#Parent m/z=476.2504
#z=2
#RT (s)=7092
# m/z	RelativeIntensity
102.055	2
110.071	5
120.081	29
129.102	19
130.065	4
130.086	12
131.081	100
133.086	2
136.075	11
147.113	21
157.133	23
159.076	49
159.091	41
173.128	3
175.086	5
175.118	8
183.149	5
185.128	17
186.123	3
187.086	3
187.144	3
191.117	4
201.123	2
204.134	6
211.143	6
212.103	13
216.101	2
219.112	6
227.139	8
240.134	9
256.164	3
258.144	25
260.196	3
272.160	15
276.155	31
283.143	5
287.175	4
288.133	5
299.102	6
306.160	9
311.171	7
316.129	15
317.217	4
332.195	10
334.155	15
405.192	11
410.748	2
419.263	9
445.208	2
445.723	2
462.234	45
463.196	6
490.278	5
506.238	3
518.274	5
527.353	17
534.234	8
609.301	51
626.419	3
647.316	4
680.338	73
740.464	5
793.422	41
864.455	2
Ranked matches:
#1 SALAFWEK (99%)
Formula: C46H66N10O12
Error: +0.1 ppm
Share of listed intensity explained: 80%
Observed mass: 950.486 Da
Order taken from the database: none
Fragment assignments:
102.055	E immonium
120.081	F immonium
129.102	y1-H2O
130.086	y1-NH3
131.081	a2
147.113	y1
157.133	int(AL-CO)
159.076	b2
159.091	W immonium
185.128	int(AL)
191.117	int(AF-CO)
219.112	int(AF)
256.164	int(ALA)
258.144	y2-H2O
272.160	b3
276.155	y2
288.133	int(WE-CO)
306.160	int(FW-CO)
316.129	int(WE)
332.195	int(LAF)
334.155	int(FW)
405.192	int(AFW)
445.208	y3-NH3
462.234	y3
463.196	int(FWE)
518.274	int(LAFW)
534.234	int(AFWE)
609.301	y4
680.338	y5
793.422	y6
864.455	y7
Another precursor seems to contribute: LPNVPLVAK/2 at m/z 475.81, with b2 211.143, y3 317.217, y5 527.353, y6 626.419, y7 740.464

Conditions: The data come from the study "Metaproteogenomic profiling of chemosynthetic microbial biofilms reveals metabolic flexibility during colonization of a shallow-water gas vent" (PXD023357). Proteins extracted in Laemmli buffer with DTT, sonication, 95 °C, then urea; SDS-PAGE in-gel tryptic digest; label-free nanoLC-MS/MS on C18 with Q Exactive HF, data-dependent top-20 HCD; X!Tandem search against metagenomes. Experimental condition: organism: microbial mat metagenome (Epsilon- and Gammaproteobacteria); material: filamentous microbial biofilm; setting: shallow-water marine gas vent, about 3 m depth; extract: total protein, Laemmli buffer and urea, in-gel trypsin digest; method: label-free nanoLC-MS/MS, C18, Q Exactive HF, data-dependent acquisition. enzyme=trypsin.